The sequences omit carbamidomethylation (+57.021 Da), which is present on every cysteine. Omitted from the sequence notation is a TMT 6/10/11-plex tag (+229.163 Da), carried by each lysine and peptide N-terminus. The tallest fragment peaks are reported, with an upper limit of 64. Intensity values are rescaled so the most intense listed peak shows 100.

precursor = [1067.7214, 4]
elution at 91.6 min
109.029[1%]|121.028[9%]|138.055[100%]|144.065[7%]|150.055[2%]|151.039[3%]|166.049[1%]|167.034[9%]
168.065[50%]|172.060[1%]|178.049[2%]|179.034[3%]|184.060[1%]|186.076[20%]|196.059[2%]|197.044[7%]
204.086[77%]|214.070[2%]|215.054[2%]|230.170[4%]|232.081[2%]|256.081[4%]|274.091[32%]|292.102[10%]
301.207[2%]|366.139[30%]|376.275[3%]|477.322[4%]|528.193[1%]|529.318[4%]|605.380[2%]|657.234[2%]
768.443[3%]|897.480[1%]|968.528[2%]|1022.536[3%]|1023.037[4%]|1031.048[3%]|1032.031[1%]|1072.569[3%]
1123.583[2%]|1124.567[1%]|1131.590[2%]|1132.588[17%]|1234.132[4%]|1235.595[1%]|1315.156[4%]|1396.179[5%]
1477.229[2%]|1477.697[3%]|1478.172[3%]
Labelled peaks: 376.275 = y(1)+ | 477.322 = y(2)+ | 605.380 = y(3)+ | 768.443 = y(4)+ | 897.480 = y(5)+ | 968.528 = y(6)+ | 1131.590 = y(7)+ | 301.207 = b(1)+ | 529.318 = b(3)+ | 138.055 = HexNAc fragment oxonium | 144.065 = HexNAc fragment oxonium | 168.065 = HexNAc-2H2O oxonium | 186.076 = HexNAc-H2O oxonium | 204.086 = HexNAc oxonium | 274.091 = NeuAc-H2O oxonium | 292.102 = NeuAc oxonium | 366.139 = HexHexNAc oxonium | 528.193 = Hex2HexNAc oxonium | 657.234 = HexHexNAcNeuAc oxonium | 1031.048 = Y0++ | 1132.588 = Y1++ | 1234.132 = Y2++ | 1315.156 = Y3++ | 1396.179 = Y4++ | 230.170 = whole tag
Sequence: ALDN(HexNAc4Hex5NeuAc2)SSLYAEYQTK at M+2
Confidence: fairly confident
Not ruled out: -
Monoisotopic mass: 4264.8556 Da; Explained intensity: 84%; Bonds covered: 9 of 13; Observed mass: 4266.856 Da (M+2 peak); Residues whose order the peaks leave open: L2-D3, N4-L7

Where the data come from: Sample organism: Equus caballus. Conditions of this sample: material: saliva; mixed conditions: acute abdominal disease and healthy horses with pooled internal standard. Proteolysis was carried out with trypsin. MS used: Q Exactive Plus.